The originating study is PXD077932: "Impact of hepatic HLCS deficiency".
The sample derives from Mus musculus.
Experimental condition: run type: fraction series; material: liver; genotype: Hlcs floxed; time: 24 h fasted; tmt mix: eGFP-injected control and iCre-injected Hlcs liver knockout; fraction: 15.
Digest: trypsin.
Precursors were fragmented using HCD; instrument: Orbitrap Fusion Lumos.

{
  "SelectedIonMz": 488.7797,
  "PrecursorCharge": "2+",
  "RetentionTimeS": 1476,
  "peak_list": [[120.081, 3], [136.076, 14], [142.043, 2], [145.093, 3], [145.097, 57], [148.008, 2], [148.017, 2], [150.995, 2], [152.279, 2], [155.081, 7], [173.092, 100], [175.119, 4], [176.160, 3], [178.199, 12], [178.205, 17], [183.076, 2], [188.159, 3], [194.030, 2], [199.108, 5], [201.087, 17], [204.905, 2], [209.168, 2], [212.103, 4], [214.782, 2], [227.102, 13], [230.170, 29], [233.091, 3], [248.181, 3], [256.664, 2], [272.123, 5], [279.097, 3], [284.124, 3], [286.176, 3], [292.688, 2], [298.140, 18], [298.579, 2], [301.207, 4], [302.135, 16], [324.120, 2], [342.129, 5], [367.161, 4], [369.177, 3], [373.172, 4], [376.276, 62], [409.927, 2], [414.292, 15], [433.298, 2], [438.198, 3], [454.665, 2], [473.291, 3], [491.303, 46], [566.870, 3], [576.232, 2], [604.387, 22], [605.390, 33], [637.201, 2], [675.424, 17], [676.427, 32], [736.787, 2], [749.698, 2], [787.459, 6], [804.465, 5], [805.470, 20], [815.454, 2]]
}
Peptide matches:
1) TAEALDK[TMT6plex] (confidence 0.98)
Modifications: a TMT 6/10/11-plex tag on K7
Formula: C39[13C]4H74N9[15N]O15
Theoretical neutral mass: 975.5440 Da
Matched intensity: 58%
Bond coverage: 5 of 6
Protein match: Long-chain-fatty-acid--CoA ligase 1 (Acsl1, P41216)
Protein positions: 527-533
Species: Mus musculus
Precursor neutral mass: 975.545 Da
Order not shown by the fragments: T1-A2
Marked peaks:
* 173.09 = b2
* 376.28 = y1
* 145.10 = a2
* 491.30 = y2
* 230.17 = intact tag
* 604.39 = y3
* 201.09 = internal AE
* 675.42 = y4
* 302.14 = b3
* 155.08 = b2-H2O
* 804.47 = y5
* 272.12 = internal AEA
* 373.17 = b4
* 284.12 = b3-H2O
* 473.29 = y2-H2O
* 183.08 = internal AE-H2O